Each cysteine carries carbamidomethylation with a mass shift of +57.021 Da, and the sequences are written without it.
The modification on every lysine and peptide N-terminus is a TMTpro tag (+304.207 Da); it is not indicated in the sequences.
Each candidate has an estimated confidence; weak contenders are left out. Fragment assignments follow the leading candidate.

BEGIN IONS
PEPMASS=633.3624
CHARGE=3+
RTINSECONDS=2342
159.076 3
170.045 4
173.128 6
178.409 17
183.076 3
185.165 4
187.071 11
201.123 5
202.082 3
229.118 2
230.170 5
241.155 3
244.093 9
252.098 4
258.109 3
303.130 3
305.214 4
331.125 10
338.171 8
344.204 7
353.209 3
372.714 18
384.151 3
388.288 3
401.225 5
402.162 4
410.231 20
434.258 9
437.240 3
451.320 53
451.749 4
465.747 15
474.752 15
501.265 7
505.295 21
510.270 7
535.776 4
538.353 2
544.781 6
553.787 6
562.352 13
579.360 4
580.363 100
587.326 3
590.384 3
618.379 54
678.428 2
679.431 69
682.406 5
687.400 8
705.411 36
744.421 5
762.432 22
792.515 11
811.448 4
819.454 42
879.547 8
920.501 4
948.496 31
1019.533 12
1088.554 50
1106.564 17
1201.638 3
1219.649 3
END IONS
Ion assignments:
* 159.076 = internal AS
* 173.128 = internal LS-CO
* 187.071 = internal GE
* 201.123 = internal LS
* 202.082 = internal SGG
* 229.118 = internal VE
* 244.093 = internal GGE
* 258.109 = internal GEA
* 305.214 = tag ion
* 331.125 = internal SGGE
* 434.258 = b(1)
* 451.320 = y(1)
* 505.295 = b(2)
* 562.352 = y(2)-H2O
* 580.363 = y(2)
* 590.384 = a(3)
* 618.379 = b(3)
* 679.431 = y(3)
* 687.400 = b(4)-H2O
* 705.411 = b(4)
* 744.421 = b(5)-H2O
* 762.432 = b(5)
* 792.515 = y(4)
* 819.454 = b(6)
* 879.547 = y(5)
* 920.501 = a(7)
* 948.496 = b(7)
* 1019.533 = b(8)
* 1088.554 = b(9)-H2O
* 1106.564 = b(9)
* 1201.638 = b(10)-H2O
* 1219.649 = b(10)
What it could be:
#1 EALSGGEASLVEK - 99%
Modified residues: only the fixed ones
Theoretical neutral mass: 1897.0654 Da
Precursor error: +0.0 ppm
Matched intensity: 76%
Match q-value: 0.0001
Organism: Homo sapiens
Residues the ladder does not order: none

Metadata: The analysed material came from Homo sapiens. Digestion protease: trypsin. Tandem mass spectra were obtained on Orbitrap Fusion Lumos by means of HCD fragmentation.